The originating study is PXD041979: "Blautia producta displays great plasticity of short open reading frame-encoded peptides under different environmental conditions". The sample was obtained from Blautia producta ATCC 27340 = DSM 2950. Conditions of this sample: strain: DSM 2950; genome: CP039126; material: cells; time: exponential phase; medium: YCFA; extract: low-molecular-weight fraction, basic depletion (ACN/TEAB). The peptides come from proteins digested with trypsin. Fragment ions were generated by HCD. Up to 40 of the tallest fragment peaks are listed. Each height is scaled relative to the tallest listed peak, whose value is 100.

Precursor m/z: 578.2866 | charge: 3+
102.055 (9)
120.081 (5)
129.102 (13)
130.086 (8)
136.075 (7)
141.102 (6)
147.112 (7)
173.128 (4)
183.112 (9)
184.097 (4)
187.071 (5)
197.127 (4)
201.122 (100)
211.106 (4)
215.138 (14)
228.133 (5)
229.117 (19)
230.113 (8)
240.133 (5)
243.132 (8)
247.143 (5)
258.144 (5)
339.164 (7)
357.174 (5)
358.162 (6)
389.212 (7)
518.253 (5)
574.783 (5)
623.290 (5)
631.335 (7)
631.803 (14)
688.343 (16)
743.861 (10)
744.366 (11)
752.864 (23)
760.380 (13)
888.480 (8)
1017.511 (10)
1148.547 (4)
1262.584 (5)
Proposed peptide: DLEINMEKELENQK
Probability: 0.99
PTMs: none | Formula: C72H121N19O28S | Calculated mass: 1731.8349 Da | Error: +1.8 ppm | Backbone bonds with an ion: 11 of 13 | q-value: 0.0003 | Source protein: ATPase (GXM18_13045, A0ABX6J8B6) | Position in protein: 58-71 | Organism: Blautia producta | Precursor neutral mass: 1731.838 Da | Order taken from the database: D1-L2, N12-Q13
Peak labels:
mz,ion
201.122,a(2)
752.864,y(12)++
229.117,b(2)
688.343,y(11)++
215.138,int. LE-CO
631.803,y(10)++
129.102,y(1)-H2O
760.380,y(6)
744.366,y(12)-H2O++ M+1
743.861,y(12)-H2O++
1017.511,y(8)
102.055,E immonium
888.480,y(7)
243.132,int. LE
130.086,y(1)-NH3
147.112,y(1)
389.212,y(3)
339.164,int. EIN-H2O
631.335,y(5)
358.162,b(3)
518.253,y(4)
574.783,y(9)++
357.174,int. EIN
623.290,y(10)-NH3++
228.133,int. IN
1262.584,y(10)
258.144,y(2)-NH3
211.106,b(2)-H2O
1148.547,y(9)